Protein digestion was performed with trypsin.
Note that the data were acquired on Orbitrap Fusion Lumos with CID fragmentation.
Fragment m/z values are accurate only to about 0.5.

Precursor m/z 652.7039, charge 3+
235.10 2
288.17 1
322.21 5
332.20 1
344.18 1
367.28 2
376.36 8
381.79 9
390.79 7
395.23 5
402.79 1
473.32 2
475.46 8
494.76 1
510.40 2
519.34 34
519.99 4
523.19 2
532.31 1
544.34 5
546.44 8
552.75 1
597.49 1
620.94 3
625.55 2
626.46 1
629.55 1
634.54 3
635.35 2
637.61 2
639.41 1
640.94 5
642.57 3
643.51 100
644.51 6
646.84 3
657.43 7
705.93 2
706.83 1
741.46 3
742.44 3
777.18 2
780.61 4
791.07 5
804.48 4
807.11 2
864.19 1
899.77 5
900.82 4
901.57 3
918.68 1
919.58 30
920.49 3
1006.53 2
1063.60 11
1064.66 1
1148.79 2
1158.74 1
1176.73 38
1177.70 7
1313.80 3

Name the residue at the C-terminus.
Lysine, symbol K.

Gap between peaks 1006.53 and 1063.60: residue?
Gap: 57.07 | Match: glycine (G) | Residue mass: 57.02

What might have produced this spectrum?
1. [+229.1629]-NEALFDSGLHPAVK[+229.1629] [very high]

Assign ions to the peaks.
y1+ = 376.36, y2+ = 475.46, y3+ = 546.44, y4+ = 643.51, y4++ = 322.21, y5+ = 780.61, y5++ = 390.79, y8++ = 519.34, y12++ = 742.44, b2+ = 473.32, b3+ = 544.34, b5+ = 804.48, b6+ = 919.58, b7+ = 1006.53, b8+ = 1063.60, b9+ = 1176.73, b10+ = 1313.80, b11++ = 705.93, b12++ = 741.46, b13++ = 791.07, y5-H2O++ = 381.79, b6-H2O+ = 901.57, parent-H2O+++ = 646.84, y4+ isotope = 644.51, b6+ isotope = 920.49, b8+ isotope = 1064.66, b9+ isotope = 1177.70

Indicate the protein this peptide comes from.
Endonuclease 8-like 3 (NEIL3, Q8TAT5), residues 196 to 209.

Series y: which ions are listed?
y1, y2, y3, y4, y5, y8 and y12.